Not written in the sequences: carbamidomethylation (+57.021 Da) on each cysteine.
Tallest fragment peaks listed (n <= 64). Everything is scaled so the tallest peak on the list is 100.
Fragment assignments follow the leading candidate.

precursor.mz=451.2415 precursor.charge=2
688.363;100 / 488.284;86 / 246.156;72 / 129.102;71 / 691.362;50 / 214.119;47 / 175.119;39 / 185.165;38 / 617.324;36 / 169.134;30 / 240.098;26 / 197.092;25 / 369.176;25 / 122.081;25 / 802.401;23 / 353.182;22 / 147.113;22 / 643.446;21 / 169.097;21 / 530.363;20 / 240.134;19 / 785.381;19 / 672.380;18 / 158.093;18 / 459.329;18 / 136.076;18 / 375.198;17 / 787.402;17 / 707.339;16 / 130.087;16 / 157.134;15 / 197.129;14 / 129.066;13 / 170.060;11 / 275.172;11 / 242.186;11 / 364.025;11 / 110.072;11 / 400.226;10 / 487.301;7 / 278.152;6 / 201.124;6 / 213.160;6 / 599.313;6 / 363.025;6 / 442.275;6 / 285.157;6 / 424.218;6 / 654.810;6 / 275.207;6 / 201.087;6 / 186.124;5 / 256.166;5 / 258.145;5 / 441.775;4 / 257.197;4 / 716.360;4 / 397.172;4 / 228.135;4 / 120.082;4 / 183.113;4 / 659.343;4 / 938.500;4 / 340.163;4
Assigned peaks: 175.119 y1 +R | 246.156 y2 +A | 375.198 y3 +Q[+0.9840] | 488.284 y4 +L | 617.324 y5 +E | 688.363 y6 +A | 802.401 y7 +N | 214.119 b2 +VN | 285.157 b3 +A | 158.093 y1-NH3 | 599.313 y5-H2O | 785.381 y7-NH3 | 197.092 b2-NH3 | 397.172 b4-NH3 | 186.124 a2 | 201.087 int(AE)
ID: VNAELQ[+0.9840]AR 99%
Bond coverage: 7 of 7 | Protein's organism: Homo sapiens | Neutral mass: 900.468 Da

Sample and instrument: Sample species: Homo sapiens. Cleavage enzyme: trypsin. Peptides were fragmented with HCD.